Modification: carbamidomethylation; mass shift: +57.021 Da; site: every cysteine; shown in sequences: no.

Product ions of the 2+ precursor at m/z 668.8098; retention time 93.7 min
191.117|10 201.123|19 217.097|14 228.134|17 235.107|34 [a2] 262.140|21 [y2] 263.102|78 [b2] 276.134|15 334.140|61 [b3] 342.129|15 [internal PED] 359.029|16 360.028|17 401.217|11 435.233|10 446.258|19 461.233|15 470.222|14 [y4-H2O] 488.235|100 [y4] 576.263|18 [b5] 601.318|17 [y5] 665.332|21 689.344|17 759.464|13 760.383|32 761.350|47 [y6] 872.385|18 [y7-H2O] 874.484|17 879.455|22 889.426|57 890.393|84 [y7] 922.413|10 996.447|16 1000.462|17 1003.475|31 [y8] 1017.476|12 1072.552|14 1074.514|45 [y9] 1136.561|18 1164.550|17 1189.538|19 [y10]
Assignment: FDALECLPEDK (confidence 99%)
Modifications: only the fixed ones
Precursor mass error: +2.5 ppm
Share of listed intensity explained: 57%
Neutral mass: 1335.605 Da

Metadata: The sample analysed here came from Homo sapiens. Precursors were fragmented using HCD.